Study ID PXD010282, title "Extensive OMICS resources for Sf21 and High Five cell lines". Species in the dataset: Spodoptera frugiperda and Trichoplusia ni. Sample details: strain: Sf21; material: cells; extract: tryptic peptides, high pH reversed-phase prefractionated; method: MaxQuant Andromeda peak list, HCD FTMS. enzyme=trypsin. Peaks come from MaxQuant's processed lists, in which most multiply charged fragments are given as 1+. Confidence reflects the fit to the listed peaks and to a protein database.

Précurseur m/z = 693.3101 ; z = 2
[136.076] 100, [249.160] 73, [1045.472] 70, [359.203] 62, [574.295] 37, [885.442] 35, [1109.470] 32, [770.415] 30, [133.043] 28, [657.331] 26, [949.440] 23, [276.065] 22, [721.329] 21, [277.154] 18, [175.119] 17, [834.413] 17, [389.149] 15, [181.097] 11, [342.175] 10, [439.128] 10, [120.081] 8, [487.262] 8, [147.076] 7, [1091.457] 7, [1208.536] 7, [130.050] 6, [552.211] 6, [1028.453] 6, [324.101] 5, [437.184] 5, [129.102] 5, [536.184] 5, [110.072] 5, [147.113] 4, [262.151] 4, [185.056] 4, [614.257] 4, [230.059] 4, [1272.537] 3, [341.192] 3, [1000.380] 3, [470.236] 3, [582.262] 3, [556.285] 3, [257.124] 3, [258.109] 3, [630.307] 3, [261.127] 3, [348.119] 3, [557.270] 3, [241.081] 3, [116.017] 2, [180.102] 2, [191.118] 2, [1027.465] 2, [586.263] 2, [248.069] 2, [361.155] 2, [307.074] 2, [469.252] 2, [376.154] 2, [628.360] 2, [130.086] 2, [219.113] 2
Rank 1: LYC[Carbamidomethyl]DLM[Oxidation]SQPSR
Reliability: 99%
Mods: carbamidomethylation on C3 and oxidation on M6 | Precursor error: -4.2 ppm | Backbone bonds with an ion: 10 of 10 | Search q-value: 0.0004 | Measured neutral mass: 1384.606 Da | Residues whose order the peaks leave open: none
Interpreted peaks: 133.043 (Imm-C(cam)), 136.076 (Imm-Y), 175.119 (y1), 248.069 (internal-C[Carbamidomethyl]D-CO), 249.160 (a2), 261.127 (internal-LM[Oxidation]), 262.151 (y2), 276.065 (internal-C[Carbamidomethyl]D), 277.154 (b2), 324.101 (internal-YC[Carbamidomethyl]), 341.192 (y3-H2O), 342.175 (y3-NH3), 359.203 (y3), 376.154 (internal-DLM[Oxidation]), 389.149 (internal-C[Carbamidomethyl]DL), 437.184 (b3), 439.128 (internal-YC[Carbamidomethyl]D), 469.252 (y4-H2O), 470.236 (y4-NH3), 487.262 (y4), 536.184 (internal-C[Carbamidomethyl]DLM[Oxidation]), 552.211 (b4), 556.285 (y5-H2O), 557.270 (y5-NH3), 574.295 (y5), 657.331 (y6-CH4SO), 721.329 (y6), 770.415 (y7-CH4SO), 834.413 (y7), 885.442 (y8-CH4SO), 949.440 (y8), 1045.472 (y9-CH4SO), 1091.457 (y9-H2O), 1109.470 (y9), 1208.536 (y10-CH4SO), 1272.537 (y10)